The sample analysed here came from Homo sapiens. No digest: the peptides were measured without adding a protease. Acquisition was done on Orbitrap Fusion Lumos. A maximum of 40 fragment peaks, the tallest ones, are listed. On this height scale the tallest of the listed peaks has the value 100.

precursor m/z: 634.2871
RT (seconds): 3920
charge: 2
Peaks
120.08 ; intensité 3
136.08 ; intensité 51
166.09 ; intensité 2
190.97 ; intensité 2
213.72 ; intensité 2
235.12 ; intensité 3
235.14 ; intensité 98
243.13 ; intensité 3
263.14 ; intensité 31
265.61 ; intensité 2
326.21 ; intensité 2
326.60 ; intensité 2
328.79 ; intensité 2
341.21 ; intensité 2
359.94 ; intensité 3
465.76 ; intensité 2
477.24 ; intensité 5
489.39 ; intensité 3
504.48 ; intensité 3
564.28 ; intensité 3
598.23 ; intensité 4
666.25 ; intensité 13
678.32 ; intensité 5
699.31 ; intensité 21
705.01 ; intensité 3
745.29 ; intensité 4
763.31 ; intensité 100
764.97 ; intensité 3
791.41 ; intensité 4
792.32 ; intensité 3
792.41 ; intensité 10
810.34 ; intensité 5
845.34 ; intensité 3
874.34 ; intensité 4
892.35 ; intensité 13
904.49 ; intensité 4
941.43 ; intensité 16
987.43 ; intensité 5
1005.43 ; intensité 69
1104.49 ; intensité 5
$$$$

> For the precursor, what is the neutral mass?
The neutral mass is 1266.560 Da, from (m/z − 1.00728) × 2.

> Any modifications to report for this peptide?
Yes, it carries oxidation on M8.

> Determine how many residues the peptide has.
10 residues.

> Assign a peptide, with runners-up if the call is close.
YVIEPHSM(ox)EF [almost certain, 99%]

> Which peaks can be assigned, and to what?
mz,ion
120.08,imm(F)
136.08,imm(Y)
166.09,y1
235.12,internal PH
235.14,a2
243.13,internal IE
263.14,b2
477.24,internal IEPH
598.23,internal PHSM(ox)E
666.25,y5
699.31,y6-CH4SO
745.29,y6-H2O
763.31,y6
874.34,y7-H2O
892.35,y7
941.43,y8-CH4SO
987.43,y8-H2O
1005.43,y8
1104.49,y9

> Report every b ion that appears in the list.
b2.

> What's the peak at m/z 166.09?
m/z 166.09 = y1; the last residue (F), charge 1+.